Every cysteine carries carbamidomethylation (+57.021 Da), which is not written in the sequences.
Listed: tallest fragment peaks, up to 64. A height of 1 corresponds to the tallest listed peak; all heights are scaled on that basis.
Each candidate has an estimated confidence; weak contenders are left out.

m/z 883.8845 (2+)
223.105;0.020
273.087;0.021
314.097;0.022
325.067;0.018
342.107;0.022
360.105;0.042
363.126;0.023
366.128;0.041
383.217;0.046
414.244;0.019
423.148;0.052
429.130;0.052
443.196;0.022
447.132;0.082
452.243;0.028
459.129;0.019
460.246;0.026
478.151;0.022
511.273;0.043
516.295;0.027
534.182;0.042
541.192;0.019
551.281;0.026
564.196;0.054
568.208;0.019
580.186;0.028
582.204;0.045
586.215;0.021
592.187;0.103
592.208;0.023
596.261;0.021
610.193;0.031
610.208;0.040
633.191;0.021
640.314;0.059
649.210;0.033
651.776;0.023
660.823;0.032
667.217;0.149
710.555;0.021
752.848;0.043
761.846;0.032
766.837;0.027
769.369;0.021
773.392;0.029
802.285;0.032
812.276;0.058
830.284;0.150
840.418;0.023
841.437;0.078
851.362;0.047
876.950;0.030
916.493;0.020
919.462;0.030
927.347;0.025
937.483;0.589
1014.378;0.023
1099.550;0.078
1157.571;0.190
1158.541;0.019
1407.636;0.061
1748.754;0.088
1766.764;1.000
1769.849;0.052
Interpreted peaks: 1766.764 is p, 937.483 is y9, 1157.571 is y11, 830.284 is b7, 667.217 is b6, 592.187 is b5-H2O, 447.132 is b4, 640.314 is y6, 812.276 is b7-H2O, 423.148 is int. DSYG, 429.130 is b4-H2O, 383.217 is y3, 582.204 is a5, 752.848 is y14-H2O++, 511.273 is y5, 360.105 is b3, 366.128 is int. DSY, 649.210 is b6-H2O, 761.846 is y14++, 660.823 is y12++, 802.285 is a7, 610.193 is b5, 919.462 is y9-H2O, 460.246 is y9-H2O++, 927.347 is b8, 840.418 is y8, 1014.378 is b9
Rank 1: DEDSYGYPSLEGAHAR
Match confidence: 99%
Mods: none | Molecular formula: C75H107N21O29 | Monoisotopic mass: 1765.7544 Da | Mass error: +0.1 ppm | Intensity explained: 72% | Bond coverage: 11 of 15 | Source protein: Glycosyltransferase (CCNA_01065, A0A0H3C5G2) | Location: 257-272 | Observed mass: 1765.754 Da

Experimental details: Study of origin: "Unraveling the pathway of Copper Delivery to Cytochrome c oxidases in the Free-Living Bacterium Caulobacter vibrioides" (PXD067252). The biological material was derived from Caulobacter vibrioides NA1000. Conditions of this sample: strain: NA1000; material: whole cells. The sample was digested using trypsin. Acquired on timsTOF Pro.